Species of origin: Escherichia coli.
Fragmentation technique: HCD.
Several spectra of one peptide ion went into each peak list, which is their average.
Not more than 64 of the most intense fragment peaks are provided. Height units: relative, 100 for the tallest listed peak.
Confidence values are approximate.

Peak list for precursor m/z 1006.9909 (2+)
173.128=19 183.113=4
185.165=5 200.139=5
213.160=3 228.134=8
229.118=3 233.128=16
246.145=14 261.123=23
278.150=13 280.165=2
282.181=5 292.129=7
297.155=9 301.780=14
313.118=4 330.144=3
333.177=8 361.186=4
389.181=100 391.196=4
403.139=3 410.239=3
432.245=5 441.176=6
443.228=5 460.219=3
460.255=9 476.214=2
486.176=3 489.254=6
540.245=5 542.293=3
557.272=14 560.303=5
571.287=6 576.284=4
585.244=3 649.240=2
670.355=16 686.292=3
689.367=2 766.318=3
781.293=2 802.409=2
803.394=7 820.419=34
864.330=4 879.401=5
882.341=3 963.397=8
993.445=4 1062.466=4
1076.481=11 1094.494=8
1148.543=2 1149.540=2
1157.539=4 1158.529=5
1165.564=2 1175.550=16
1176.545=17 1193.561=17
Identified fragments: 185.165 -> a2 | 213.160 -> b2 | 228.134 -> y2-H2O | 229.118 -> y2-NH3 | 246.145 -> y2 | 333.177 -> y3 | 389.181 -> internal-PYQ | 391.196 -> internal-YQV | 403.139 -> internal-C(+57.02)GAN | 432.245 -> y4 | 542.293 -> y5-H2O | 560.303 -> y5 | 802.409 -> y7-H2O | 803.394 -> y7-NH3 | 820.419 -> y7 | 879.401 -> b9 | 993.445 -> b10 | 1076.481 -> b11-H2O | 1094.494 -> b11 | 1165.564 -> a12 | 1175.550 -> b12-H2O | 1176.545 -> b12-NH3 | 1193.561 -> b12
Sequence: IVGGYTC(+57.02)GANTVPYQVSLN
Confidence in the match: high, 99%
Other contenders: none
Theoretical neutral mass: 2011.9673 Da